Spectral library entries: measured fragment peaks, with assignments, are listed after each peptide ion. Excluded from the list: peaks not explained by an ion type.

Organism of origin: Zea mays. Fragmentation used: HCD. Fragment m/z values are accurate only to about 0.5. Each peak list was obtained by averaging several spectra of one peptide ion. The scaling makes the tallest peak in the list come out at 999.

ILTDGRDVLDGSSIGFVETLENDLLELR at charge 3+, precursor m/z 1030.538
[
[1648.06, 261] y14
[1647.03, 210] b16
[1499.87, 280] b15
[1444.87, 210] y12+i
[1443.86, 511] y12
[1442.79, 237] b14
[1345.80, 353] y11+i
[1344.83, 584] y11
[1329.79, 317] b13
[1326.80, 241] y11-18
[1311.69, 238] b13-18
[1216.80, 353] y10+i
[1215.74, 680] y10
[1198.66, 247] y10-17
[1114.71, 447] y9
[1098.75, 508] b10
[1002.63, 335] y8+i
[1001.58, 999] y8
[983.66, 339] b9
[872.60, 582] y7
[870.62, 223] b8
[758.52, 257] y6
[750.61, 228] b15^2
[741.50, 232] y6-17 or b15-18^2
[656.52, 304] b6
[643.48, 365] y5
[530.42, 202] y4
[417.38, 376] y3
[288.27, 464] y2
[199.23, 275] a2
[175.19, 370] y1
]
Estimated confidence: firm

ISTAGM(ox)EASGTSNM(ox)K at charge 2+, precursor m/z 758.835
[
[1145.28, 271] y11+i
[1144.41, 423] y11
[941.36, 360] y9+i
[940.29, 526] y9
[922.39, 253] y9-18
[812.29, 287] y8+i
[811.37, 614] y8
[741.16, 409] y7+i
[740.27, 999] y7
[654.23, 250] y6+i
[653.15, 576] y6
[608.54, 238] y12^2
[596.10, 335] y5
[495.12, 540] y4
[355.16, 234] b4-18
[284.09, 878] b3-18
[173.12, 318] a2
]
Estimated confidence: firm

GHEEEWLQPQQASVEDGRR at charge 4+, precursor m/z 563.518
[
[882.45, 47] b7+i
[881.50, 94] b7
[769.43, 80] b6+i
[768.45, 248] b6
[750.39, 37] b6-18
[740.38, 57] a6
[686.09, 47] y12^2
[622.03, 999] y11^2
[613.14, 102] y11-18^2
[582.33, 104] b5
[573.52, 83] y10^2
[509.44, 96] y9^2
[453.21, 44] b4
[445.38, 62] y8^2
[414.98, 94] y11^3
[388.29, 94] y3
[324.19, 40] b3
[175.14, 108] y1
[159.07, 90] imm(W)
]
Estimated confidence: firm

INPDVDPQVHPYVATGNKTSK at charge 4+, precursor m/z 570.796
[
[1166.72, 143] y11+i
[1165.67, 365] y11
[978.70, 195] y18^2 or b9
[921.24, 126] y17^2
[905.51, 141] y9
[871.67, 179] y16^2
[814.18, 999] y15^2
[806.54, 169] y8
[688.51, 127] b12^2
[685.33, 306] y19^3
[634.44, 150] y6
[583.35, 128] y11^2
[543.03, 233] y15^3
[228.15, 206] b2
[211.18, 156] b2-17
]
Estimated confidence: firm

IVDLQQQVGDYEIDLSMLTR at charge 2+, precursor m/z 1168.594
[
[1512.80, 190] y13+i
[1511.82, 364] y13
[1413.80, 389] y12+i
[1412.84, 999] y12
[1355.60, 172] y11
[1240.79, 252] y10
[1077.77, 175] y9
[948.70, 197] y8
[939.79, 149] y16-18^2
[835.60, 285] y7
[720.52, 405] y6
[607.45, 241] y5
[569.55, 155] b5
[441.29, 166] b4
[413.36, 142] a4
[328.24, 452] b3
[300.24, 138] a3
[213.24, 134] b2
[185.13, 227] a2
[175.19, 230] y1
[157.14, 151] y1-18
[135.97, 221] imm(Y)
]
Estimated confidence: firm